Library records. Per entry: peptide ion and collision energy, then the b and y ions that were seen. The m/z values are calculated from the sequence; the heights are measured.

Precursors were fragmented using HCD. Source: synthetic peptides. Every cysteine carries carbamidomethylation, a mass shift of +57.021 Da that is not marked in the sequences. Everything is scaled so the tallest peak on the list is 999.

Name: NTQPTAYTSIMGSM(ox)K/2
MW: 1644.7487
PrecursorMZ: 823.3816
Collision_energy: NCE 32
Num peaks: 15
147.11 100 y1+
216.10 220 b2+
294.15 40 y2+
344.16 160 b3+
381.18 130 y3+
438.20 140 y4+
569.24 190 y5+
651.81 170 y12++
682.33 50 y6+
769.36 150 y7+
870.41 230 y8+
1033.47 240 y9+
1104.51 100 y10+
1205.55 100 y11+
1302.61 999 y12+

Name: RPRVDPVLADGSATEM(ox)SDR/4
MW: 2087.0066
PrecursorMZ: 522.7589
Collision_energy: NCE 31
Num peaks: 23
175.12 172 y1+
290.15 30 y2+
312.68 999 b5++
327.13 30 y5++
335.54 40 b9+++
377.18 212 y3+
377.66 141 y6++
410.74 121 b7++
413.17 30 y7++
467.29 262 b8++
502.80 252 b9++
524.21 424 y4+
560.32 444 b10++
588.83 525 b11++
600.30 40 b17+++
624.36 303 b5+
632.34 636 b12++
653.26 313 y5+
667.86 353 b13++
718.39 81 b14++
754.30 353 y6+
782.91 50 b15++
825.34 71 y7+

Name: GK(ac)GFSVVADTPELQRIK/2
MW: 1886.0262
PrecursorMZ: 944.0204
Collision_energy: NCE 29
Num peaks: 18
228.13 370 b2+
285.16 529 b3+
432.22 90 b4+
519.26 70 b5+
544.36 60 y4+
618.32 140 b6+
657.44 90 y5+
717.39 140 b7+
728.41 70 y13++
830.46 190 y15++
883.54 589 y7+
903.46 60 b9+
984.58 869 y8+
1099.61 430 y9+
1170.65 999 y10+
1269.72 939 y11+
1368.78 240 y12+
1455.82 260 y13+

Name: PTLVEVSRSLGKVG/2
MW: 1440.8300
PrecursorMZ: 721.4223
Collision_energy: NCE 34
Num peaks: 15
199.11 490 b2+
312.19 689 b3+
360.22 130 y4+
411.26 310 b4+
540.30 150 b5+
634.37 300 b12++
683.91 380 b13++
803.47 250 y8+
902.54 270 y9+
1031.58 999 y10+
1082.62 110 b10+
1130.65 639 y11+
1139.64 140 b11+
1243.74 300 y12+
1267.74 140 b12+

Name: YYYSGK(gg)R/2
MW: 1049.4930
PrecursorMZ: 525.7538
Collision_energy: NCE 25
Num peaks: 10
175.12 20 y1+
327.13 390 b2+
362.69 90 y5++
444.22 50 y6++
474.28 110 y3+
490.20 60 b3+
561.31 340 y4+
577.23 10 b4+
724.37 999 y5+
887.44 120 y6+

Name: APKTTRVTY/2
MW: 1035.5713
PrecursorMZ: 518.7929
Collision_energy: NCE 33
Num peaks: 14
169.10 150 b2+
182.08 80 y1+
283.13 60 y2+
297.19 60 b3+
328.20 20 b6++
398.24 50 b4+
428.26 80 b8++
434.75 240 y7++
483.27 839 y8++
538.30 30 y4+
639.35 180 y5+
740.39 999 y6+
868.49 639 y7+
965.54 60 y8+

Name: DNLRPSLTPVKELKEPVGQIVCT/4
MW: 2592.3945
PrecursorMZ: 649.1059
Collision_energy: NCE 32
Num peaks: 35
120.07 719 y1+
230.08 80 b2+
280.10 999 y2+
342.18 10 b6++
343.16 20 b3+
379.16 50 y3+
398.72 30 b7++
449.24 270 b8++
492.25 10 y4+
497.77 80 b9++
499.26 150 b4+
547.30 40 b10++
574.32 30 b15+++
606.68 40 b16+++
611.35 50 b11++
639.70 30 b17+++
658.71 40 b18+++
675.87 170 b12++
683.35 70 b6+
701.39 440 b19+++
732.41 160 b13++
739.09 330 b20+++
772.11 70 b21+++
796.43 290 b7+
848.97 20 y15++
860.98 160 b15++
897.48 420 b8+
899.49 40 y16++
909.51 20 b16++
959.04 60 b17++
987.55 40 b18++
1051.58 240 b19++
1093.60 140 b10+
1108.13 70 b20++
1157.66 20 b21++

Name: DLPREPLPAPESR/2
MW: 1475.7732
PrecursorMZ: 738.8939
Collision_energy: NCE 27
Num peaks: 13
175.12 30 y1+
262.15 160 y2+
482.27 20 b4+
611.31 40 b5+
624.84 110 y11++
656.34 30 y6+
681.38 999 y12++
708.37 10 b6+
821.45 20 b7+
866.47 60 y8+
989.54 30 b9+
995.52 20 y9+
1215.64 70 b11+

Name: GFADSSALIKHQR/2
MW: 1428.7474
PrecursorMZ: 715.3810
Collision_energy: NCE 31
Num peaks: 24
175.12 579 y1+
205.10 759 b2+
276.13 290 b3+
303.18 320 y2+
391.16 100 b4+
433.27 80 y7++
440.24 959 y3+
476.79 150 y8++
520.30 729 y9++
564.30 70 b11++
568.33 999 y4+
577.82 370 y10++
613.34 719 y11++
681.42 669 y5+
686.87 100 y12++
749.35 120 b8+
794.50 669 y6+
862.43 100 b9+
865.54 470 y7+
952.57 509 y8+
1039.60 589 y9+
1154.63 529 y10+
1225.66 330 y11+
1255.64 90 b12+

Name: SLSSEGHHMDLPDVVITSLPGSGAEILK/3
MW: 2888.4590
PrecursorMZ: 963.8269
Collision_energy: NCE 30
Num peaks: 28
147.11 20 y1+
201.12 40 b2+
373.28 10 y3+
436.25 50 y9++
502.32 10 y4+
541.22 30 b10++
597.76 80 b11++
630.38 10 y6+
703.80 480 b13++
717.41 10 y7+
753.34 699 b14++
774.44 60 y8+
802.87 699 b15++
859.41 180 b16++
871.49 999 y9+
909.94 70 b17++
953.45 30 b18++
966.41 10 b9+
984.57 100 y10+
1071.60 130 y11+
1081.44 50 b10+
1172.65 210 y12+
1194.52 160 b11+
1285.74 90 y13+
1384.80 10 y14+
1406.60 40 b13+
1505.67 30 b14+
1604.74 40 b15+